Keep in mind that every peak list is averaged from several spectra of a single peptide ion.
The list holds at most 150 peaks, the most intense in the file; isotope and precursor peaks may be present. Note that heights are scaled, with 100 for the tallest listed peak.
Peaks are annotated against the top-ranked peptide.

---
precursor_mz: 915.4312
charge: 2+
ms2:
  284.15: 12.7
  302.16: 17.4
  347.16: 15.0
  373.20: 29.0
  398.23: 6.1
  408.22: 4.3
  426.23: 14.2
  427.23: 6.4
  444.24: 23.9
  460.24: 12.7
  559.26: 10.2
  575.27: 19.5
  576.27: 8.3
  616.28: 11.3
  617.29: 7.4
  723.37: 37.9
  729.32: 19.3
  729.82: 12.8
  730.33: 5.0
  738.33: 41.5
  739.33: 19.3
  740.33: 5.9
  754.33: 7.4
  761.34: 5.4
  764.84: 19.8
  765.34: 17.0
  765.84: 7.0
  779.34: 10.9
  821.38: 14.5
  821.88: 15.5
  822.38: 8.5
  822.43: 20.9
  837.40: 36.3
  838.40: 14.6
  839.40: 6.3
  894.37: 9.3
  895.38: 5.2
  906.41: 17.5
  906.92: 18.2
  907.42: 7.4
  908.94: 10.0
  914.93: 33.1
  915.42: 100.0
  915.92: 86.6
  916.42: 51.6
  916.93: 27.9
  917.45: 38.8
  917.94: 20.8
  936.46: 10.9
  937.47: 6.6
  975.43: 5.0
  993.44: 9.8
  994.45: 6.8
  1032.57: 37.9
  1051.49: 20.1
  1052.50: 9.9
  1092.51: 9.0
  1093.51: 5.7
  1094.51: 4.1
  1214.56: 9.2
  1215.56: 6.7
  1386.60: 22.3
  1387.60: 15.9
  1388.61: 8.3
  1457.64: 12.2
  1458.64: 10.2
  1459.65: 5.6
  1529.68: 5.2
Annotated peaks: 347.16: y3+ +N(+0.98)GR | 460.24: y4+ +I | 575.27: y5+ +D | 738.33: y6+ +Y | 837.40: y7+ +V | 936.46: y8+ +V | 1051.49: y9+ +D | 1214.56: y10+ +Y | 1386.60: y12+ +N(+0.98)G | 1457.64: y13+ +A | 729.32: y13++ | 764.84: y14++ +A | 821.38: y15++ +L | 302.16: b3+ +TSL | 373.20: b4+ +A | 444.24: b5+ +A | 559.26: b6+ +N(+0.98) | 616.28: b7+ +G | 779.34: b8+ +Y | 894.37: b9+ +D | 993.44: b10+ +V | 1092.51: b11+ +V | 284.15: b3-H2O+ | 426.23: b5-H2O+ | 761.34: b8-H2O+ | 975.43: b10-H2O+ | 906.41: precursor-H2O++ | 915.42: precursor++ | 427.23: b5-H2O+ M+1 | 576.27: y5+ M+1 | 617.29: b7+ M+1 | 729.82: y13++ M+1 | 730.33: y13++ M+2 | 739.33: y6+ M+1 | 740.33: y6+ M+2 | 765.34: y14++ M+1 | 765.84: y14++ M+2 | 821.88: y15++ M+1 | 822.38: y15++ M+2 | 838.40: y7+ M+1 | 839.40: y7+ M+2 | 895.38: b9+ M+1 | 906.92: precursor-H2O++ M+1 | 907.42: precursor-H2O++ M+2 | 915.92: precursor++ M+1 | 916.42: precursor++ M+2 | 916.93: precursor++ M+3 | 937.47: y8+ M+1 | 994.45: b10+ M+1 | 1052.50: y9+ M+1 | 1093.51: b11+ M+1 | 1094.51: b11+ M+2 | 1215.56: y10+ M+1 | 1387.60: y12+ M+1 | 1388.61: y12+ M+2 | 1458.64: y13+ M+1 | 1459.65: y13+ M+2
Proposed sequence: TSLAAN(+0.98)GYDVVYDIN(+0.98)GR 99%
Formula: C79H120N20O30
Calculated monoisotopic mass: 1828.8479 Da
Explained intensity: 81%
Bond coverage: 13 of 16
Residues whose order the peaks leave open: T1-S2, N15-R17

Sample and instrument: This sample is of Zea mays origin. Dissociation method: CID.